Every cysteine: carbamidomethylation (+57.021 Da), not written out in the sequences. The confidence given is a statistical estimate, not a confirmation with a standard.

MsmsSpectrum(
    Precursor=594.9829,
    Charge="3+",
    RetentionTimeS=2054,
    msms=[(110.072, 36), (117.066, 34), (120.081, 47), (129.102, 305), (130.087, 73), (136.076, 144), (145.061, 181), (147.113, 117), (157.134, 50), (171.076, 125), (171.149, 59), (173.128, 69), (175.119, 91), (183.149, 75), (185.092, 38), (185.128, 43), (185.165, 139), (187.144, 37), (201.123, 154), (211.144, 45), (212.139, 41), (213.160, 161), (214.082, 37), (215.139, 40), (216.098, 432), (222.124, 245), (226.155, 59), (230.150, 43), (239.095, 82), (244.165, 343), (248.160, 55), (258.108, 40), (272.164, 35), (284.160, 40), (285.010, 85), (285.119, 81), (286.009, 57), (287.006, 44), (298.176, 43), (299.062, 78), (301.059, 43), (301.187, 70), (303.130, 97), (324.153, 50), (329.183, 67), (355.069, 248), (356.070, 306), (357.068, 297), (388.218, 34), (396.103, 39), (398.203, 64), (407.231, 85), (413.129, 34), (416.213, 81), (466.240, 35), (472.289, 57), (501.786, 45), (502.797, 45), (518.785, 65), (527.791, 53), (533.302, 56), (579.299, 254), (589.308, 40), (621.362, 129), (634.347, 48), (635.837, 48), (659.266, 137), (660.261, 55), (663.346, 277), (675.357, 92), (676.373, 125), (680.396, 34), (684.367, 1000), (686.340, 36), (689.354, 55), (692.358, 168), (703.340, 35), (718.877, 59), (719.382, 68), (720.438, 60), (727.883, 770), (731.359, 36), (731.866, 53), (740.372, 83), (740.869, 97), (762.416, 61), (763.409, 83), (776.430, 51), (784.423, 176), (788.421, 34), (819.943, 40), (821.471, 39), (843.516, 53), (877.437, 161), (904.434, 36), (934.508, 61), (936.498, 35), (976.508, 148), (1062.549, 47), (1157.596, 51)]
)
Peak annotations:
147.113	y(1)
248.160	y(2)
692.358	y(7)
904.434	y(9)
1157.596	y(11)
579.299	y(11)^2+
635.837	y(12)^2+
684.367	y(13)^2+
727.883	y(14)^2+
784.423	y(15)^2+
819.943	y(16)^2+
145.061	b(2)
216.098	b(3)
329.183	b(4)
416.213	b(5)
129.102	y(1)-18
130.087	y(1)-17
230.150	y(2)-18
675.357	y(13)-18^2+
718.877	y(14)-18^2+
398.203	b(5)-18
117.066	a(2)
301.187	a(4)
388.218	a(5)
589.308	parent-17^3+
298.176	int(LSP)
466.240	int(PRPN[Deamidated])
676.373	int(PLPRPN[Deamidated])
719.382	y(14)-18^2+ 13C
Call: SGALSPLPRPN[Deamidated]GTANTTK
Probability: 99%
Next best: none close
PTMs: deamidation on N11; Molecular formula: C75H127N23O27; Matched intensity: 43%; Backbone bonds with an ion: 10 of 17; Protein's organism: Homo sapiens; Precursor neutral mass: 1781.927 Da; Order not shown by the fragments: S1-G2, P8-R9, P10-N11, G12-T16

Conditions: Organism of origin: Homo sapiens. The method of fragmentation was HCD.